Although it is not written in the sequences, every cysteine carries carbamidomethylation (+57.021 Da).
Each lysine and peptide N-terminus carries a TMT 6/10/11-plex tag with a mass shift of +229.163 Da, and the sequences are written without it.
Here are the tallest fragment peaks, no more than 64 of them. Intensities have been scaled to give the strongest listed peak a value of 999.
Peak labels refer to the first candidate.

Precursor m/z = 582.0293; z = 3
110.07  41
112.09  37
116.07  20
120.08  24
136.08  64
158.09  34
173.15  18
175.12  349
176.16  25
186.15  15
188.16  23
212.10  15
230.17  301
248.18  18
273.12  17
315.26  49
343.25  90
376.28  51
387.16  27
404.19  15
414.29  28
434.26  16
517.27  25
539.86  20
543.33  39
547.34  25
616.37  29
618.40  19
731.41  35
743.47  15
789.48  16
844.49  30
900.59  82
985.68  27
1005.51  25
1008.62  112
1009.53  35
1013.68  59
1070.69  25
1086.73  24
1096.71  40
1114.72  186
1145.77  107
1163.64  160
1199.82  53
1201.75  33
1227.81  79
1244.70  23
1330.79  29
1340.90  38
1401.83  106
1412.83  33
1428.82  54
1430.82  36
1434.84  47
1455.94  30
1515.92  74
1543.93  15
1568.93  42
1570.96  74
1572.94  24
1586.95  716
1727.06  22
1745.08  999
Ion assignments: [(175.12, "y1 +R"), (404.19, "y3 +ND"), (517.27, "y4 +L"), (731.41, "y6 +TI"), (844.49, "y7 +L"), (1201.75, "y8 +K"), (1330.79, "y9 +E"), (1401.83, "y10 +A"), (343.25, "b1 +L"), (414.29, "b2 +A"), (543.33, "b3 +E"), (900.59, "b4 +K"), (1013.68, "b5 +L"), (1114.72, "b6 +T"), (1227.81, "b7 +I"), (1340.90, "b8 +L"), (158.09, "y1-NH3"), (273.12, "y2-NH3"), (387.16, "y3-NH3"), (1096.71, "b6-H2O"), (315.26, "a1"), (985.68, "a5"), (1086.73, "a6"), (1199.82, "a7"), (112.09, "immonium R-NH3"), (230.17, "cleaved tag")]
What it could be:
1. LAEKLTILNDR (99%)
Mods: only the fixed ones; Theoretical neutral mass: 1743.0660 Da; Mass error: +0.0 ppm; Cleavages seen: 9 of 10; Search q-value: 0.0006

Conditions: Source species: Homo sapiens. The sample: material: esophageal biopsy; multiplexed: Barrett's esophagus, paired adjacent normal and non-Barrett's control biopsies. Digestion of the proteins employed trypsin. The spectra were recorded on Q Exactive HF-X. Fragments with a clear isotope pattern were recalculated as singly charged ions.